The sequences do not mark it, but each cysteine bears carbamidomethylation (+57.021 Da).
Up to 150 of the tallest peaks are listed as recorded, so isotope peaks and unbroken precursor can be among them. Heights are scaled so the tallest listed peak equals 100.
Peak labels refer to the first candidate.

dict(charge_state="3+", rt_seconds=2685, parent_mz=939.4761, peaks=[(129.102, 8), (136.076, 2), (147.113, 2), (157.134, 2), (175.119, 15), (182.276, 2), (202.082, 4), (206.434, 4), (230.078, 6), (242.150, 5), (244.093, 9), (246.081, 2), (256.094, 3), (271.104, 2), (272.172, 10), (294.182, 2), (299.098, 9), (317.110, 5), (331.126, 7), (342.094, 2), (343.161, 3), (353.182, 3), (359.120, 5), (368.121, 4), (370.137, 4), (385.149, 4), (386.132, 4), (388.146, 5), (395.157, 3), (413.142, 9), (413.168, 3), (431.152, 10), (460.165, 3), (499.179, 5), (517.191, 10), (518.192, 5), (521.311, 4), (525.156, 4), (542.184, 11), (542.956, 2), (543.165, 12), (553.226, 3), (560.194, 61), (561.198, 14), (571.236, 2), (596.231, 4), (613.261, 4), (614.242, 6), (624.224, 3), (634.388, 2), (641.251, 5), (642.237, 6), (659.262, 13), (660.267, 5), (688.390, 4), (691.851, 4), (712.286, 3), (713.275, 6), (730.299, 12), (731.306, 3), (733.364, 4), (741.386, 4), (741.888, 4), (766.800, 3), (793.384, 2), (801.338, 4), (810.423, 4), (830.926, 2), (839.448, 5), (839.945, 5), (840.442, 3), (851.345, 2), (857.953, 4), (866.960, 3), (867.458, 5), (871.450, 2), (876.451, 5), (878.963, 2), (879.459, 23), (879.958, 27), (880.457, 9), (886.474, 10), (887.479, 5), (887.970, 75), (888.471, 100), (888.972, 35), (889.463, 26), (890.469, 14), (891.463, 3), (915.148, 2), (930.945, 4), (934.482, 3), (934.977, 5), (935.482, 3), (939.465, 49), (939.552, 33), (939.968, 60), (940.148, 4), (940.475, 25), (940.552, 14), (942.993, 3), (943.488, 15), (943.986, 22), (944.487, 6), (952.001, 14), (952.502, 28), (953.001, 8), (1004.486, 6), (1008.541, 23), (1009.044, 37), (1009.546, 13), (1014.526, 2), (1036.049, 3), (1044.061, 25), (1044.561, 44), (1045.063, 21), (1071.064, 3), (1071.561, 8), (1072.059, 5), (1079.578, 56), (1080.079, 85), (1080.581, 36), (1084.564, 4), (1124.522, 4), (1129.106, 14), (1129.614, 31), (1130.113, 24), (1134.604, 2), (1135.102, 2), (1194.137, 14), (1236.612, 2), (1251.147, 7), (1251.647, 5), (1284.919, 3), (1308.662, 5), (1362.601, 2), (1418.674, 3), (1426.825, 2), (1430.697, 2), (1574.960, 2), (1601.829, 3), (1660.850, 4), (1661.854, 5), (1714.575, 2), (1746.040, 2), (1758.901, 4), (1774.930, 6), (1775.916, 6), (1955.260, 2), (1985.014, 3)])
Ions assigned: 888.471 y15(2+) M+1, 1080.079 y19(2+) M+1, 887.970 y15(2+), 560.194 b5, 1079.578 y19(2+), 1044.561 y18(2+) M+1, 1009.044 y17(2+) M+1, 1080.581 y19(2+) M+2, 888.972 y15(2+) M+2, 1129.614 y20(2+) M+1, 952.502 y16(2+) M+1, 879.958 y15-NH3(2+) M+1, 889.463 y7, 1044.061 y18(2+), 1130.113 y20(2+) M+2, 879.459 y15-NH3(2+), 1008.541 y17(2+), 943.986 y16-NH3(2+) M+1, 1045.063 y18(2+) M+2, 175.119 y1, 943.488 y16-NH3(2+), 890.469 y7 M+1, 561.198 b5 M+1, 952.001 y16(2+), 1129.106 y20(2+), 1009.546 y17(2+) M+2, 659.262 b6, 543.165 b5-NH3, 730.299 b7, 542.184 b5-H2O, 431.152 b4, 880.457 y15-NH3(2+) M+2, 244.093 NE internal, 413.142 b4-H2O, 299.098 b3-H2O, 953.001 y16(2+) M+2, 1071.561 y19-NH3(2+) M+1, 331.126 TDN internal, 713.275 b7-NH3, 642.237 b6-NH3, 1004.486 y8, 230.078 DN internal, 944.487 y16-NH3(2+) M+2, 1774.930 y15, 641.251 b6-H2O, 660.267 b6 M+1, 839.448 y14(2+), 839.945 y14(2+) M+1, 1072.059 y19-NH3(2+) M+2, 242.150 LQ internal, 317.110 b3, 359.120 DNE internal, 1661.854 y14-NH3 M+1, 202.082 b2, 1660.850 y14-NH3, 521.311 PPVVQ internal, 741.888 y12(2+) M+1, 1124.522 y9-NH3, 801.338 b8, 688.390 y5, 691.851 y11(2+), 741.386 y12(2+), 942.993 y16-H2O(2+), 1071.064 y19-NH3(2+), 840.442 y14(2+) M+2, 731.306 b7 M+1, 712.286 b7-H2O, 343.161 NEV internal, 460.165 TDNE internal, 136.076 imm. Y, 1236.612 y10-H2O, 830.926 y14-NH3(2+), 294.182 PPV internal, 634.388 PPVVQL internal, 878.963 y15-H2O(2+), 871.450 y7-H2O
Likeliest peptide: [Carbamyl]-GTDNEVAALQPPVVQLHDSNPYPRR
Confidence: 99%
Calculated mass: 2815.4002 Da; Precursor mass error: +2.2 ppm; Explained intensity: 72%; Backbone bonds with an ion: 16 of 24

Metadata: Sample species: Homo sapiens. Recorded for this sample: clinical group: histologically normal; time: fetal; material: testis; extract: basic reversed-phase peptide fractionation; method: basic reversed-phase fractionation, LTQ Orbitrap Elite; fraction: 05. Peptides were produced with trypsin as the protease. Fragmentation used: HCD.